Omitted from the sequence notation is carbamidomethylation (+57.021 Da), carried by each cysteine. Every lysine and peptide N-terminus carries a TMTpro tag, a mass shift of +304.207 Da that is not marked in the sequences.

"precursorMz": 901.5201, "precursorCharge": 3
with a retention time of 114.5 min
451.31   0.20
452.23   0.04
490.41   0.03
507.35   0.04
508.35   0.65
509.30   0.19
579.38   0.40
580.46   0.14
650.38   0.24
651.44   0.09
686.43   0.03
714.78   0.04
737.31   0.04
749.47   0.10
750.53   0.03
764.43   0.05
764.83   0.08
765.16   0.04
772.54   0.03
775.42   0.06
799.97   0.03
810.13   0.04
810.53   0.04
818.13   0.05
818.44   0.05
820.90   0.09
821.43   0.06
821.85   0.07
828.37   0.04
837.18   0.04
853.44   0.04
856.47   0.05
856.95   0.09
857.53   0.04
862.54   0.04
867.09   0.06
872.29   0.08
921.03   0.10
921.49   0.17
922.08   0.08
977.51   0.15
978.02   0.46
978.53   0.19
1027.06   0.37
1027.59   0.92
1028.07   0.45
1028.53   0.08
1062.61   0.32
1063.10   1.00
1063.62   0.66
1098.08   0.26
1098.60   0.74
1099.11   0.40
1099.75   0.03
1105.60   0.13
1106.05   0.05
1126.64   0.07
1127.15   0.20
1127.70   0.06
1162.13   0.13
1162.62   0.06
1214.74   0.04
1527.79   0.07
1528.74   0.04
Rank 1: SPDVPIEETVGVLAELVAAGK
Estimated probability: 0.90
Modified residues: only the fixed ones
Error: -0.5 ppm
Explained intensity: 44%
Backbone bonds with an ion: 10 of 20
Protein match: Aldo-keto reductase (KY5_2459c, A0A291Q7M1)
Taxon: Streptomyces formicae
Order not shown by the fragments: S1-G11
Peak assignments:
mz,ion
1098.60,b19^2+
508.35,y2
978.02,b16^2+
579.38,y3
1027.06,b17^2+
1062.61,y8
650.38,y4
451.31,y1
509.30,y2 M+1
921.49,b15^2+
580.46,y3 M+1
749.47,y5
856.95,b14^2+
820.90,b13^2+
651.44,y4 M+1
1126.64,b20^2+
1527.79,b12
764.43,b12^2+
714.78,b11^2+
452.23,y1 M+1
1528.74,b12 M+1
862.54,y6
750.53,y5 M+1
490.41,y2-H2O

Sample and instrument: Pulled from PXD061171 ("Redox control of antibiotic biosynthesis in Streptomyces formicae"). This one is from Streptomyces formicae. Experimental condition: material: whole-cell biomass; medium: SFM agar; time: 5 days growth. Peptides were generated by digestion with trypsin. Run on Orbitrap Eclipse, fragmented with CID. Fragments were measured at unit resolution, so match them within 0.5 m/z.